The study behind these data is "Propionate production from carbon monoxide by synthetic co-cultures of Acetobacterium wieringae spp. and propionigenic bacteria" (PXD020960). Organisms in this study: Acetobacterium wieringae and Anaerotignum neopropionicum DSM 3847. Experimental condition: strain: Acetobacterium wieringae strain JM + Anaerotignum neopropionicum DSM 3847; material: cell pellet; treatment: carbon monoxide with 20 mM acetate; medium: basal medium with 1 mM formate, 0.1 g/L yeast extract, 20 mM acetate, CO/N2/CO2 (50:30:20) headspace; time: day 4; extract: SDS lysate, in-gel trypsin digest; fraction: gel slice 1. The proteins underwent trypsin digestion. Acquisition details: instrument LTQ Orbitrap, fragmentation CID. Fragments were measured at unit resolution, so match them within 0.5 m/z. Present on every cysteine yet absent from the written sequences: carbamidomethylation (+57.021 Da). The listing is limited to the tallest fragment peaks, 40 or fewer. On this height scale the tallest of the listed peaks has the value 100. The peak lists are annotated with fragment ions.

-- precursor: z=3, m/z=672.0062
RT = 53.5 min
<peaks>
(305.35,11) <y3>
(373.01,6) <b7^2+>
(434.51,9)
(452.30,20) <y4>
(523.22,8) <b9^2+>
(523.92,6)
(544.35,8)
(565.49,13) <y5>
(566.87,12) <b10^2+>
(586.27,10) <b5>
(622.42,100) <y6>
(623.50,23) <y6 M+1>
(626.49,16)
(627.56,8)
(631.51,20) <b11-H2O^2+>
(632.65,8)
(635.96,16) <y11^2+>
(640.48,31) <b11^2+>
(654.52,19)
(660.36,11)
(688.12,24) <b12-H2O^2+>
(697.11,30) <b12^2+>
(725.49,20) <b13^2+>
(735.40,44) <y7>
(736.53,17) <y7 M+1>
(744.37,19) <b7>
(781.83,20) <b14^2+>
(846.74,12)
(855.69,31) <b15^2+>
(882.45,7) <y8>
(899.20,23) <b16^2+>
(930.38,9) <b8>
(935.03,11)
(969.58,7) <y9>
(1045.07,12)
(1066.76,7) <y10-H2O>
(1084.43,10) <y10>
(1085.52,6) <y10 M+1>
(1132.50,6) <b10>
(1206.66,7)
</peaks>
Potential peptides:
  AEKEQSAWDSFLGLFSAK, high, 99%
Modifications: none
Molecular formula: C92H136N22O29
Intensity explained: 81%
Bonds covered: 11 of 17
Measured neutral mass: 2012.997 Da
Cleavage: one end was not made by the enzyme